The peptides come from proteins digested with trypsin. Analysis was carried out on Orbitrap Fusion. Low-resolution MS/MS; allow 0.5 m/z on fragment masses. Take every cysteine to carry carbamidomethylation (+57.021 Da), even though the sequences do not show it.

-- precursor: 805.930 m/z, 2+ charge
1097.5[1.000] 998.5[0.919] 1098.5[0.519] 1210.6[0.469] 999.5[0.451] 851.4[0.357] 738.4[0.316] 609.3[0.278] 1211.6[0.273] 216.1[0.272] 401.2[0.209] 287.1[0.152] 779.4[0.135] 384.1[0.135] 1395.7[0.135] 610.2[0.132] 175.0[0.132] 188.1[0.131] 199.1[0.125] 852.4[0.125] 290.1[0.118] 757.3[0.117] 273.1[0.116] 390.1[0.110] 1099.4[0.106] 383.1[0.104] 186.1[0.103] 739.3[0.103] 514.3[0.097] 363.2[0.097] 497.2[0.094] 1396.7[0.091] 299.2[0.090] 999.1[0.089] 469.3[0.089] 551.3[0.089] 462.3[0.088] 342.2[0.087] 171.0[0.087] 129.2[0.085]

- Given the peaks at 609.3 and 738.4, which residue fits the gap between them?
  It works out to 129.1, which fits glutamate (E) (residue mass 129.0).

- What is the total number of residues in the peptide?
  Peptide length = 14 residues.

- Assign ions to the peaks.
  y1 +R 175.0; y3 +TS 363.2; y4 +V 462.3; y5 +F 609.3; y6 +E 738.4; y7 +L 851.4; y8 +F 998.5; y9 +V 1097.5; y10 +I 1210.6; y12 +GQ 1395.7; b2 +NT 216.1; b3 +G 273.1; b4 +Q 401.2; b5 +I 514.3; b2-NH3 199.1; b4-H2O 383.1; b4-NH3 384.1; b5-NH3 497.2; a2 188.1; y5 13C 610.2; y6 13C 739.3; y7 13C 852.4; y9 13C 1098.5; y10 13C 1211.6; y12 13C 1396.7

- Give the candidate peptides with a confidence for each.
  * NTGQIVFLEFVTSR (0.99)

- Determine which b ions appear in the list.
  b2, b3, b4 and b5.

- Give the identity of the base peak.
  Assignment for m/z 1097.5: y9, i.e. the last 9 residues (VFLEFVTSR), charge 1+.